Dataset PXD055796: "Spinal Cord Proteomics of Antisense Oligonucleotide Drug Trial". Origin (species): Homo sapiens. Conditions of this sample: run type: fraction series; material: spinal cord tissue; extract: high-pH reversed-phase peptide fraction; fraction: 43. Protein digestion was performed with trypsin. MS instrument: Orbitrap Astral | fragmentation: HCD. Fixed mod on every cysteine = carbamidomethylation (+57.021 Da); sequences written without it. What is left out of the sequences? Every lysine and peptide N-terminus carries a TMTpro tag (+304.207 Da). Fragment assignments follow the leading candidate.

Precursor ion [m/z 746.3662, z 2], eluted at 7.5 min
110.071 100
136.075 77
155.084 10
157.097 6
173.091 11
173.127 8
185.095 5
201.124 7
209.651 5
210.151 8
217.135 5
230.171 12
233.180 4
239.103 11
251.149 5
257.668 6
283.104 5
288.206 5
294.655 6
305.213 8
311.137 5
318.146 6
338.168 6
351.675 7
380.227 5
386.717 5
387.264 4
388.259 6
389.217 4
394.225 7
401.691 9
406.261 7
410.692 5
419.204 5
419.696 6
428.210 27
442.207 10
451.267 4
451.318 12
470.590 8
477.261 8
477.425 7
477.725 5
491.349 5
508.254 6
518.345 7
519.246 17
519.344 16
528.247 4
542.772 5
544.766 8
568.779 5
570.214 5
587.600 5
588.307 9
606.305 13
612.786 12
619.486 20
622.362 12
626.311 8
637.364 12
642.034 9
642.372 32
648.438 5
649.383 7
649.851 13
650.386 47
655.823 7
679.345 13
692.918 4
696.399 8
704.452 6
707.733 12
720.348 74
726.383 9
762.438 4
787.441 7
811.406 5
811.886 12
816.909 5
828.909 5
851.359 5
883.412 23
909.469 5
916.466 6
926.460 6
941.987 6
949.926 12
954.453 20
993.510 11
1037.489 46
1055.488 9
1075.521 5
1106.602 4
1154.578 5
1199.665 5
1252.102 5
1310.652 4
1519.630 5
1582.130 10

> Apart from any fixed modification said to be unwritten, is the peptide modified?
Nope.

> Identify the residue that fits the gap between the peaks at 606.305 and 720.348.
The step is 114.043; asparagine (N) has residue mass 114.043 and matches it.

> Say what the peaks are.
{"y2": 239.103, "y3": 338.168, "b2": 477.261, "b3": 606.305, "b4": 720.348, "b5": 883.412, "b6": 954.453, "b7": 1055.488, "b8": 1154.578, "b10": 1310.652, "b7-H2O": 1037.489, "a6": 926.460, "immonium Y": 136.075, "cleaved tag": 305.213}

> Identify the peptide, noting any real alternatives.
DGENYATVVGY [99%]

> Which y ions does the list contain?
y2 and y3.

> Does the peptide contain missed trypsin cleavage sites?
The peptide contains none.

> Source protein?
Neural cell adhesion molecule L1-like protein (CHL1, O00533), residues 429 to 439.

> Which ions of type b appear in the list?
b2, b3, b4, b5, b6, b7, b8 and b10.